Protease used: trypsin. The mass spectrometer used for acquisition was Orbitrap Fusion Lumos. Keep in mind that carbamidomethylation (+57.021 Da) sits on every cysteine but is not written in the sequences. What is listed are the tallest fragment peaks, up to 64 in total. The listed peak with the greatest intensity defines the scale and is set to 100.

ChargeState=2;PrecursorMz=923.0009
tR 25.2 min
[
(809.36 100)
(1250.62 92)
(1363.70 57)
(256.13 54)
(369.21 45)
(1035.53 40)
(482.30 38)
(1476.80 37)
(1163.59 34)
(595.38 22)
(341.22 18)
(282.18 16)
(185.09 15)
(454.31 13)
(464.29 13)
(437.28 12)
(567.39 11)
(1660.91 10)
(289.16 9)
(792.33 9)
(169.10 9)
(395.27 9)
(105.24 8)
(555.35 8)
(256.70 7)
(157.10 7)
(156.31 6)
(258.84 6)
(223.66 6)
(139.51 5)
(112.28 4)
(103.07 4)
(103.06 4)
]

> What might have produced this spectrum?
SPALLLSQLLPYMENR - confident, 99%

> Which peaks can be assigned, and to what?
157.10 is a2, 169.10 is internal PA, 185.09 is b2, 256.13 is b3, 282.18 is internal PAL, 289.16 is y2, 341.22 is a4, 369.21 is b4, 395.27 is internal PALL, 454.31 is a5, 464.29 is b5-18, 482.30 is b5, 567.39 is a6, 595.38 is b6, 792.33 is y6-17, 809.36 is y6, 1035.53 is y8, 1163.59 is y9, 1250.62 is y10, 1363.70 is y11, 1476.80 is y12, 1660.91 is y14

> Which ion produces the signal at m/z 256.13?
That peak, m/z 256.13, is b3: the first 3 residues (SPA), charge 1+.

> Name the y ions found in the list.
y2, y6, y8, y9, y10, y11, y12 and y14.

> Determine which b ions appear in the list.
b2, b3, b4, b5 and b6.